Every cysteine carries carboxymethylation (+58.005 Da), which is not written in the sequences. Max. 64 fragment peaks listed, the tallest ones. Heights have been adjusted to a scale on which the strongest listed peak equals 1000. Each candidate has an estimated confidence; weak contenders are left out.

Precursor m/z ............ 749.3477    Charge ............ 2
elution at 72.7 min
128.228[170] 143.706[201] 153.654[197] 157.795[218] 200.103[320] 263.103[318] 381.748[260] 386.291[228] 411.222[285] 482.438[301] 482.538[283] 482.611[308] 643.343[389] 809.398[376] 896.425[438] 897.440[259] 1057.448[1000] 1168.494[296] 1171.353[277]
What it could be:
#1 AGALQCSPSDVYTK - 90%
Modifications: only the fixed ones
Elemental formula: C63H100N16O24S
Monoisotopic mass: 1496.6817 Da
Precursor error: -0.6 ppm
Intensity explained: 44%
Cleavages seen: 5 of 13
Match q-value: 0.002
From protein: Talin-1 (Tln1, P26039)
Residues: 1934-1947
Stretches of unproven order: A1-A3, L4-Q5, P8-V11, Y12-K14
Ion assignments:
128.228[170] [?] 143.706[201] [?] 153.654[197] [?] 157.795[218] [?] 200.103[320] [b3] 263.103[318] [?] 381.748[260] [?] 386.291[228] [?] 411.222[285] [y3] 482.438[301] [?] 482.538[283] [?] 482.611[308] [?] 643.343[389] [?] 809.398[376] [y7] 896.425[438] [y8] 897.440[259] [?] 1057.448[1000] [y9] 1168.494[296] [y10-NH3] 1171.353[277] [?]

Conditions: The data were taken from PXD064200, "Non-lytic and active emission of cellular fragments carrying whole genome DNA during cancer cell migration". Biological source: Mus musculus. The digesting enzyme was trypsin. Measurements were performed with Orbitrap Fusion as the instrument.